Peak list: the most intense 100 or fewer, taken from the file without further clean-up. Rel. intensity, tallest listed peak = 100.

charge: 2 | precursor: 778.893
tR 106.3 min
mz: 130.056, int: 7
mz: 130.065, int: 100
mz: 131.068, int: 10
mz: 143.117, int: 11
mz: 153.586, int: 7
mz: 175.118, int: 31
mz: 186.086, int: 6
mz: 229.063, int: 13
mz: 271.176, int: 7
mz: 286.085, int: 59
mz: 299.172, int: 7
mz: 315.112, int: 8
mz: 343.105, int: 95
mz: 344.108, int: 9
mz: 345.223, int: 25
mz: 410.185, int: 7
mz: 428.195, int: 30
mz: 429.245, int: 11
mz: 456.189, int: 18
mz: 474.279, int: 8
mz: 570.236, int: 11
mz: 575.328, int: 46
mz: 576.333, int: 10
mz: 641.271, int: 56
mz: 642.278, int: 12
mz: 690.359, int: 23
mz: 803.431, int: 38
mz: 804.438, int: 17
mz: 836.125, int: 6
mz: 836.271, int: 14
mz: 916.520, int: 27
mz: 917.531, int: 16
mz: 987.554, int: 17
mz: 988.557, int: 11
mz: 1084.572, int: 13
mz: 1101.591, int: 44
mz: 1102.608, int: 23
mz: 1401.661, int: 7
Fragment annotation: y1 = 175.118, y3 = 474.279, y4 = 575.328, y5 = 690.359, y6 = 803.431, y7 = 916.520, y8 = 987.554, y9 = 1101.591, b2 = 229.063, b3 = 286.085, b4 = 343.105, b5 = 456.189, b6 = 570.236, b7 = 641.271, y2-NH3 = 271.176, y9-NH3 = 1084.572, a4 = 315.112, a5 = 428.195, internal NA = 186.086, internal INA = 299.172, b4 iso1 = 344.108, y4 iso1 = 576.333, b7 iso1 = 642.278, y6 iso1 = 804.438, y7 iso1 = 917.531, y8 iso1 = 988.557
Assignment: MN[Ammonia-loss]GGINALLDTWIR, likely, 70%

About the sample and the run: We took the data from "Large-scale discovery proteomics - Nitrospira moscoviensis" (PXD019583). Sample from Nitrospira moscoviensis. Recorded for this sample: run type: fraction series; strain: M-1; genome: NZ_CP011801.1; material: cells; medium: NOB mineral salts medium with nitrite; setting: membrane bioreactor, steady state; extract: soluble protein fraction, high pH reversed-phase fractionated; fraction: high pH fraction 2. enzyme=trypsin. The instrument used was Q Exactive.